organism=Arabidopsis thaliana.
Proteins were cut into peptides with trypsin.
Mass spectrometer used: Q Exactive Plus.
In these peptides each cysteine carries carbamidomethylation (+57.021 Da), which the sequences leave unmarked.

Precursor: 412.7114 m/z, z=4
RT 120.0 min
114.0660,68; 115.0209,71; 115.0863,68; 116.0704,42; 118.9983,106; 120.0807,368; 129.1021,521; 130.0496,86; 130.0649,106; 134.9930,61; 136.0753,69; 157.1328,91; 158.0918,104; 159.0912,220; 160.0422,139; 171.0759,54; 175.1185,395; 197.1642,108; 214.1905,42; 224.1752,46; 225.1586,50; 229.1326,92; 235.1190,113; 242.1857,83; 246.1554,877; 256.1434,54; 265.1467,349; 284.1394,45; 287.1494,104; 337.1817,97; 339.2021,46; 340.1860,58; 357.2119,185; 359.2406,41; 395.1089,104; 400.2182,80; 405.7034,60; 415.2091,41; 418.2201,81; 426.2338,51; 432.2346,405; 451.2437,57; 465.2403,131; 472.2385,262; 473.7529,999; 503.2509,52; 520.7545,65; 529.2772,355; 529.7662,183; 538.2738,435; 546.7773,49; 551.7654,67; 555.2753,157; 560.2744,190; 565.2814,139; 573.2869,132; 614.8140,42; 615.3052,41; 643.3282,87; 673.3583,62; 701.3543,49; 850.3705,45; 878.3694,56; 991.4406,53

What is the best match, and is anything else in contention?
KLDDTEFRNPWAR
Reliability: confident, 99%
Not ruled out: none found

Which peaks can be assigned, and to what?
473.7529 (y7++), 246.1554 (y2), 538.2738 (y8++), 432.2346 (y3), 175.1185 (y1), 120.0807 (imm(F)), 265.1467 (y4++), 472.2385 (b4), 159.0912 (imm(W)), 560.2744 (b9++), 357.2119 (b3), 529.7662 (y8-NH3++), 555.2753 (b5-H2O), 573.2869 (b5), 465.2403 (y7-NH3++), 158.0918 (y1-NH3), 287.1494 (b5++), 643.3282 (y5), 242.1857 (b2), 418.2201 (int(FRN)), 400.2182 (y6++), 551.7654 (b9-NH3++), 340.1860 (b3-NH3), 256.1434 (int(PW-CO)), 503.2509 (b8++), 225.1586 (b2-NH3), 224.1752 (b2-H2O), 339.2021 (b3-H2O), 284.1394 (int(PW)), 214.1905 (a2), 415.2091 (y3-NH3)

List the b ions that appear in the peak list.
b2, b3, b4, b5, b8 and b9.

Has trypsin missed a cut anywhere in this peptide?
Missed sites: 2, after K1 and R8.